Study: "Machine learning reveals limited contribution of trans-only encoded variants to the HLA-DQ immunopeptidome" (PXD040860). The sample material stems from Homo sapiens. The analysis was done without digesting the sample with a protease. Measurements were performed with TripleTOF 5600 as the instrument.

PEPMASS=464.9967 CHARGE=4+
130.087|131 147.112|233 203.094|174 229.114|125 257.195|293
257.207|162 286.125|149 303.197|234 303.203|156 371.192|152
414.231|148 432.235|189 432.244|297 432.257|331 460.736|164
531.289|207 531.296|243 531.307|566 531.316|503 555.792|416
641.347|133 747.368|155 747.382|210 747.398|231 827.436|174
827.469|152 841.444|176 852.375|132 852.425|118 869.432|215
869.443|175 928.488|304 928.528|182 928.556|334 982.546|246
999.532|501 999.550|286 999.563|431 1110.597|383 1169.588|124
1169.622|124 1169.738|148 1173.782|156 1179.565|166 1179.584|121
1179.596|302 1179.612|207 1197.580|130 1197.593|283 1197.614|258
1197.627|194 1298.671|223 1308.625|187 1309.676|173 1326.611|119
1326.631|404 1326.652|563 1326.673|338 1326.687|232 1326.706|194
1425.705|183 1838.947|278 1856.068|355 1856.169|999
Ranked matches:
1. GGNDRVRNLQSEVEGVK: 99%
PTMs: none
Chemical formula: C75H129N27O28
Monoisotopic mass: 1855.9500 Da
Precursor mass error: +4.1 ppm
Share of listed intensity explained: 31%
Bond coverage: 7 of 16
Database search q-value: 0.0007
Protein: Vesicle-associated membrane protein 8 (VAMP8, Q9BV40)
Organism: Homo sapiens
Observed mass: 1855.958 Da
Order not fixed by the main ion series: G1-N8, L9-Q10, G15-V16
Marked peaks:
130.087|131(y1-NH3) 147.112|233(y1) 203.094|174(?) 229.114|125(?) 257.195|293(?)
257.207|162(?) 286.125|149(?) 303.197|234(?) 303.203|156(y3) 371.192|152(?)
414.231|148(y4-H2O) 432.235|189(?) 432.244|297(y4) 432.257|331(?) 460.736|164(precursor-NH3⁴⁺)
531.289|207(?) 531.296|243(?) 531.307|566(?) 531.316|503(y5) 555.792|416(b10²⁺)
641.347|133(?) 747.368|155(?) 747.382|210(y7) 747.398|231(?) 827.436|174(?)
827.469|152(?) 841.444|176(a8) 852.375|132(?) 852.425|118(b8-NH3) 869.432|215(b8)
869.443|175(?) 928.488|304(?) 928.528|182(?) 928.556|334(?) 982.546|246(?)
999.532|501(?) 999.550|286(?) 999.563|431(?) 1110.597|383(b10) 1169.588|124(?)
1169.622|124(a11) 1169.738|148(?) 1173.782|156(?) 1179.565|166(?) 1179.584|121(?)
1179.596|302(b11-H2O) 1179.612|207(?) 1197.580|130(?) 1197.593|283(?) 1197.614|258(b11)
1197.627|194(?) 1298.671|223(a12) 1308.625|187(b12-H2O) 1309.676|173(?) 1326.611|119(?)
1326.631|404(?) 1326.652|563(b12) 1326.673|338(?) 1326.687|232(?) 1326.706|194(?)
1425.705|183(b13) 1838.947|278(?) 1856.068|355(?) 1856.169|999(?)